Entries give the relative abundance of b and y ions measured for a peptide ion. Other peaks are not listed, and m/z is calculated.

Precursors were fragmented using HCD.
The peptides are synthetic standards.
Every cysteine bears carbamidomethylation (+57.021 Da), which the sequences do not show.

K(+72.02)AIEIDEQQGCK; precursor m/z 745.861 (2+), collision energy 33
147.113 121 y1
272.160 999 b2
364.165 69 y3
385.245 668 b3
514.287 156 b4
1106.478 247 y9
1184.579 111 b10

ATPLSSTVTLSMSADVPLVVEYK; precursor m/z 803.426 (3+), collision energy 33
147.113 84 y1
173.092 120 b2
270.145 42 b3
310.176 155 y2
383.229 45 b4
424.250 151 y7^2
439.219 128 y3
470.261 23 b5
473.784 10 y8^2
538.287 193 y4
610.332 12 y11^2
637.356 120 y5
658.341 21 b7
750.440 79 y6
757.409 39 b8
847.492 999 y7
858.457 32 b9
946.561 154 y8
971.541 15 b10
1058.573 19 b11
1061.588 309 y9
1118.593 23 y21^2
1132.625 190 y10
1219.657 259 y11
1350.697 58 y12
1437.729 87 y13
1462.709 12 b15
1550.813 17 y14
1651.861 18 y15

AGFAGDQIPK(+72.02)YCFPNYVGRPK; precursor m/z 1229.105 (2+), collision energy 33
276.134 338 b3
347.171 253 b4
457.288 444 y4
519.220 357 b6
556.357 117 y5
647.278 709 b7
760.362 265 b8
930.516 999 y8
1077.584 309 y9

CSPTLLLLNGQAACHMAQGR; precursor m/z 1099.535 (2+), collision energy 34
175.119 270 y1
232.140 142 y2
248.070 147 b2
345.123 71 b3
360.199 112 y3
431.236 274 y4
446.170 107 b4
559.254 187 b5
562.277 144 y5
672.339 271 b6
699.336 197 y6
785.423 142 b7
859.366 219 y7
930.403 311 y8
1001.440 293 y9
1129.499 111 y10
1186.520 709 y11
1300.563 999 y12
1413.647 921 y13
1526.731 698 y14
1639.816 322 y15
1752.900 101 y16

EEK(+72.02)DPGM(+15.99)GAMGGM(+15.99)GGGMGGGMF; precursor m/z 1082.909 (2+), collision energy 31
166.086 509 y1
259.092 212 b2
297.127 523 y2
354.148 92 y3
411.170 18 y4
459.209 684 b3
468.191 737 y5
574.235 726 b4
599.232 77 y6
656.253 24 y7
713.275 211 y8
728.310 292 b6
755.286 179 b15^2
770.296 172 y9
783.797 48 b16^2
849.317 34 b17^2
875.345 722 b7
917.331 184 y10
932.367 174 b8
974.353 174 y11
1003.404 727 b9
1018.388 26 y21^2
1031.374 999 y12
1134.444 224 b10
1162.415 564 y13
1191.466 190 b11
1248.487 80 b12
1395.522 191 b13
1452.544 50 b14
1494.530 42 y17
1509.565 341 b15
1591.583 347 y18
1706.610 145 y19

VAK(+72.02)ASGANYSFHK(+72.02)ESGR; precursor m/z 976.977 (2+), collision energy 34
171.113 69 b2
175.119 187 y1
232.140 74 y2
319.172 244 y3
371.229 959 b3
442.266 101 b4
448.215 336 y4
648.331 313 y5
648.802 56 y10^2
712.831 78 y12^2
756.347 108 y13^2
771.400 35 b8
785.390 426 y6
791.866 89 y14^2
891.924 172 y15^2
927.442 90 y16^2
932.458 401 y7
934.463 344 b9
1019.490 511 y8
1182.554 242 y9
1296.597 450 y10
1305.622 80 b12
1367.634 238 y11
1424.655 559 y12
1511.687 999 y13
1582.724 761 y14
1782.841 51 y15

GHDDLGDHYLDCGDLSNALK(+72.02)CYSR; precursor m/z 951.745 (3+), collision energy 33
175.119 454 y1
195.088 999 b2
262.151 206 y2
310.115 370 b3
424.170 557 b8^2
425.142 292 b4
425.214 310 y3
505.702 384 b9^2
538.226 364 b5
562.244 54 b10^2
595.247 90 b6
619.757 295 b11^2
710.274 345 b7
728.283 96 b13^2
785.797 90 b14^2
847.333 426 b8
1010.396 235 b9
1123.480 229 b10
1129.994 77 y18^2
1238.507 280 b11
1296.542 148 b22^2
1455.690 96 y12
1730.747 189 y14